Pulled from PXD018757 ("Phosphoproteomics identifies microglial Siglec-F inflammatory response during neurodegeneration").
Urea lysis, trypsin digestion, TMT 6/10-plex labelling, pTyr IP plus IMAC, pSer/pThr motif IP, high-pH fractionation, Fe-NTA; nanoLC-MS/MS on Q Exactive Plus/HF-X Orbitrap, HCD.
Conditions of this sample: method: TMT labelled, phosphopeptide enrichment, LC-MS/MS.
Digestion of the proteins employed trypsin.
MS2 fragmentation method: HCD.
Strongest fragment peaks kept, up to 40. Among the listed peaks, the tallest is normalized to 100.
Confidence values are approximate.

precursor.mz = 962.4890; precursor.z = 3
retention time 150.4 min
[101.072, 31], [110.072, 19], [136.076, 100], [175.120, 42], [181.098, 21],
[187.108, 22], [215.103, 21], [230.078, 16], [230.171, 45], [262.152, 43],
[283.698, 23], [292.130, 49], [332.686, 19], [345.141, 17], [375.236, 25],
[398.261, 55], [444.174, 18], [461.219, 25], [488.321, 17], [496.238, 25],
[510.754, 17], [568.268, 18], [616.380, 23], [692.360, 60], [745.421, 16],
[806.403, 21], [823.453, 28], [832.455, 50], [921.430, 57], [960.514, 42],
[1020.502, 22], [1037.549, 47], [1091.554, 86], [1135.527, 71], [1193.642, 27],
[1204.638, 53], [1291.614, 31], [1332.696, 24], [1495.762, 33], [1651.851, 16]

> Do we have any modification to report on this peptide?
Yes. To report: a TMT 6/10/11-plex tag on the N-terminus and phosphorylation on S2.

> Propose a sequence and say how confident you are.
(tmt)-VS(ph)PVNDVDVGVYQLMQSEQLLSR
Confidence: very high, 99%

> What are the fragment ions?
imm. Y at 136.076, y9 at 1091.554, b8 at 1135.527, b4 at 692.360, b6 at 921.430, b2-H3PO4 at 398.261, y10 at 1204.638, y7 at 832.455, int(YQ) at 292.130, b8-H3PO4 at 1037.549, tag ion at 230.171, y2 at 262.152, y8 at 960.514, y1 at 175.120, y12 at 1495.762, b10 at 1291.614, imm. Q at 101.072, b6-H3PO4 at 823.453, b10-H3PO4 at 1193.642, y3 at 375.236, b2 at 496.238, y11 at 1332.696, y5 at 616.380, int(DV-CO) at 187.108, b7 at 1020.502, int(DV) at 215.103, b5 at 806.403, int(NDVD) at 444.174, y4 at 488.321, int(QSE) at 345.141, y6 at 745.421, int(ND) at 230.078, y14 at 1651.851

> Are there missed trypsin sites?
It has none.

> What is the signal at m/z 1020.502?
The signal at m/z 1020.502 is annotated b7: the first 7 residues (VSPVNDV), charge 1+.

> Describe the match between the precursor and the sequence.
Expected m/z 962.4821; deviation +7.2 ppm.